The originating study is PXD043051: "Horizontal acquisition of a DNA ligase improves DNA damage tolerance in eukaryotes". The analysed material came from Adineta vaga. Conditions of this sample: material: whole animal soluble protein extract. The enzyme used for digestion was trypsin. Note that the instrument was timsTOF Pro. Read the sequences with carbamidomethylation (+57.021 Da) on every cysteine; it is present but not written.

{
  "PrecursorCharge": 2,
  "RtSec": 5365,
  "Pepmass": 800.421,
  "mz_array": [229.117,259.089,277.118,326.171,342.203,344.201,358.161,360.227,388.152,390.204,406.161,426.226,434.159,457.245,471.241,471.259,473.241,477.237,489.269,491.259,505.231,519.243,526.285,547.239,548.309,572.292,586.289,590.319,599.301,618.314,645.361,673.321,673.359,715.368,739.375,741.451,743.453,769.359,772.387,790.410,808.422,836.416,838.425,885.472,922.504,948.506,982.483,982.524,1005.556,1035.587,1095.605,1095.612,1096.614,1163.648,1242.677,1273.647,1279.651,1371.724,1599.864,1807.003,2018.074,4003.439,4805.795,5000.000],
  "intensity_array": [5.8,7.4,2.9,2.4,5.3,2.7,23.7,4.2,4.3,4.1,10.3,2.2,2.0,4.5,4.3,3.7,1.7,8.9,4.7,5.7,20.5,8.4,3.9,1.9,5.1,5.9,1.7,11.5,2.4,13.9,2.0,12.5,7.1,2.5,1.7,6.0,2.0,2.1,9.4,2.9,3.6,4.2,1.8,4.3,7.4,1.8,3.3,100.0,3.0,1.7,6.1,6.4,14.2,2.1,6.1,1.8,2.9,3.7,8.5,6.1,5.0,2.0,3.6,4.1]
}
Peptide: VEEFLPIVSEFYK, 99%
Mods: none
Formula: C78H114N14O22
Matched intensity: 64%
Cleavages seen: 9 of 12
Measured neutral mass: 1598.827 Da
Residues the ladder does not order: V1-E2, F11-K13
Peak labels: y8 at 982.524; b3 at 358.161; b4 at 505.231; b5 at 618.314; y5 at 673.321; a5 at 590.319; EEF internal at 406.161; y6 at 772.387; a4 at 477.237; EEFL internal at 519.243; PIVSEF internal at 673.359; y9 at 1095.605; y10 at 1242.677; b2 at 229.117; y9²⁺ at 548.309; y3 at 457.245; y7 at 885.472; EEF-H2O internal at 388.152; EFL internal at 390.204; PIVSE internal at 526.285; y11 at 1371.724; EF internal at 277.118; b6 at 715.368; y4 at 586.289